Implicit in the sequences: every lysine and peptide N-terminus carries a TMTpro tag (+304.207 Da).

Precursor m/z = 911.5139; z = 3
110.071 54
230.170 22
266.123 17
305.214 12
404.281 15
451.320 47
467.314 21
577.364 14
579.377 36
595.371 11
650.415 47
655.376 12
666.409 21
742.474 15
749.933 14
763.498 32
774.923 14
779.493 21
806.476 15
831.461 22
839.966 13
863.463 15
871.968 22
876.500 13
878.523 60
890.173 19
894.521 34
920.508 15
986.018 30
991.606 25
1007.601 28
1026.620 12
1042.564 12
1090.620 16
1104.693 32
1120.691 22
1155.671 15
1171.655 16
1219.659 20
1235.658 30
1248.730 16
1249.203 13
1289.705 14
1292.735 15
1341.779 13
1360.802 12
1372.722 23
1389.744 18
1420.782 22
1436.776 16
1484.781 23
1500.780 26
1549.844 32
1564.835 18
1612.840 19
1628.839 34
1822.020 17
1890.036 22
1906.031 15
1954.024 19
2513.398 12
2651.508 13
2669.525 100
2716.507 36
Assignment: M(+15.99)VLAAAGGVEH(+15.99)QQLLDLAQK
Assignment confidence: likely, 70%
Lower-ranked matches: nothing close
Observed mass: 2731.520 Da
Assigned peaks:
110.071 54 "immonium H"
230.170 22 "n/a"
266.123 17 "n/a"
305.214 12 "intact tag"
404.281 15 "n/a"
451.320 47 "y1"
467.314 21 "n/a"
577.364 14 "n/a"
579.377 36 "y2"
595.371 11 "n/a"
650.415 47 "y3"
655.376 12 "n/a"
666.409 21 "n/a"
742.474 15 "b5-CH4SO"
749.933 14 "n/a"
763.498 32 "y4"
774.923 14 "n/a"
779.493 21 "n/a"
806.476 15 "b5"
831.461 22 "n/a"
839.966 13 "n/a"
863.463 15 "n/a"
871.968 22 "n/a"
876.500 13 "n/a"
878.523 60 "y5"
890.173 19 "prec-CH4SO(3+)"
894.521 34 "n/a"
920.508 15 "n/a"
986.018 30 "n/a"
991.606 25 "y6"
1007.601 28 "n/a"
1026.620 12 "b9-CH4SO"
1042.564 12 "n/a"
1090.620 16 "b9"
1104.693 32 "y7"
1120.691 22 "n/a"
1155.671 15 "b10-CH4SO"
1171.655 16 "n/a"
1219.659 20 "b10"
1235.658 30 "n/a"
1248.730 16 "n/a"
1249.203 13 "n/a"
1289.705 14 "n/a"
1292.735 15 "n/a"
1341.779 13 "n/a"
1360.802 12 "y9"
1372.722 23 "b11"
1389.744 18 "n/a"
1420.782 22 "n/a"
1436.776 16 "b12-CH4SO"
1484.781 23 "n/a"
1500.780 26 "b12"
1549.844 32 "n/a"
1564.835 18 "b13-CH4SO"
1612.840 19 "n/a"
1628.839 34 "b13"
1822.020 17 "n/a"
1890.036 22 "n/a"
1906.031 15 "b16-CH4SO"
1954.024 19 "n/a"
2513.398 12 "n/a"
2651.508 13 "n/a"
2669.525 100 "n/a"
2716.507 36 "n/a"

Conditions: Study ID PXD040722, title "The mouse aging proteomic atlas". Sample source (organism): Mus musculus. Sample conditions: strain: C57BL/6J; genotype: wild type; mixed in run: ages 6, 15, 24 and 30 months. Enzymatic digestion was performed using trypsin. Acquisition instrument: Orbitrap Fusion Lumos.